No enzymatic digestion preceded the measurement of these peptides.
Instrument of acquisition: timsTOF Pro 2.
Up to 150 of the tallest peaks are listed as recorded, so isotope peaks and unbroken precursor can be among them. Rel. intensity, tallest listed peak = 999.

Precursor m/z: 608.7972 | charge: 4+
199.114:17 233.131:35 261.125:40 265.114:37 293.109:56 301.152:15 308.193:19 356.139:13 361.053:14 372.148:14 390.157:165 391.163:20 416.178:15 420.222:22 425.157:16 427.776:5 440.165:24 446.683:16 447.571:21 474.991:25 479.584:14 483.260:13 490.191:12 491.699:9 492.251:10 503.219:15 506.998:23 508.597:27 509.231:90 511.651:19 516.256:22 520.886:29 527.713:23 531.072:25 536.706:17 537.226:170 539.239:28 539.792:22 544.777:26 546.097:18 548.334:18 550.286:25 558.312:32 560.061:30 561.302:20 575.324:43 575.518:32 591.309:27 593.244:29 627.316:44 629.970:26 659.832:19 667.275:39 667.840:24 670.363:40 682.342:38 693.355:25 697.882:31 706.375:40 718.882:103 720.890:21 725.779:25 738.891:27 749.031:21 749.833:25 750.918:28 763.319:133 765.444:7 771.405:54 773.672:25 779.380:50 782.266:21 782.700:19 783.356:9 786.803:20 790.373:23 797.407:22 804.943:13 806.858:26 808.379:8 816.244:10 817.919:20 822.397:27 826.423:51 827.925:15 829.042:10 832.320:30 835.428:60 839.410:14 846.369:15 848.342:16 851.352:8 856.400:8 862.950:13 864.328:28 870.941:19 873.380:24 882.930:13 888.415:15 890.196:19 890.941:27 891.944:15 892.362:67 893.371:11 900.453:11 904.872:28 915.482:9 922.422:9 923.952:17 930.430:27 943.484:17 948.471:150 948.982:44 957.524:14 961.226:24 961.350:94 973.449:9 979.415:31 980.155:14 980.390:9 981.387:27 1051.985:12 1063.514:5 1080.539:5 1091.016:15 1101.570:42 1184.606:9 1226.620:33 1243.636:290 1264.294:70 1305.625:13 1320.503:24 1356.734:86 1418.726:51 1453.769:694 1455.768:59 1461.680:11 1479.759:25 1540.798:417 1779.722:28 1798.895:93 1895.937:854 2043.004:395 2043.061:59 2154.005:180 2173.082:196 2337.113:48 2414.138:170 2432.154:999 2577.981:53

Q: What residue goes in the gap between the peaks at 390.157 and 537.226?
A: Gap 147.069: phenylalanine (F), residue mass 147.068.

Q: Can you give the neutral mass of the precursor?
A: 2431.160 Da, calculated as (m/z − 1.00728) × 4.

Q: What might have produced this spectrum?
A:
1. PYEFPEESPIEQLEERRQR, probability 99%

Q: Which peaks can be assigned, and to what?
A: 2432.15 is prec | 1895.94 is y15 | 1453.77 is y11 | 1540.80 is y12 | 2043.00 is y16 | 1243.64 is y9 | 2154.01 is y17-H2O | 537.23 is b4 | 390.16 is b3 | 948.47 is y15^2 | 763.32 is b6 | 718.88 is y11-NH3^2 | 1798.90 is y14 | 509.23 is a4 | 1356.73 is y10 | 892.36 is b7 | 835.43 is y13^2 | 293.11 is YE internal | 826.42 is y13-H2O^2 | 948.98 is y15^2 M+1 | 261.13 is b2 | 670.36 is y10-NH3^2 | 265.11 is YE-CO internal | 233.13 is a2 | 1226.62 is y9-NH3 | 890.94 is y14-H2O^2 | 391.16 is b3 M+1 | 308.19 is y4^2 | 372.15 is b3-H2O | 356.14 is PEE internal | 893.37 is b7 M+1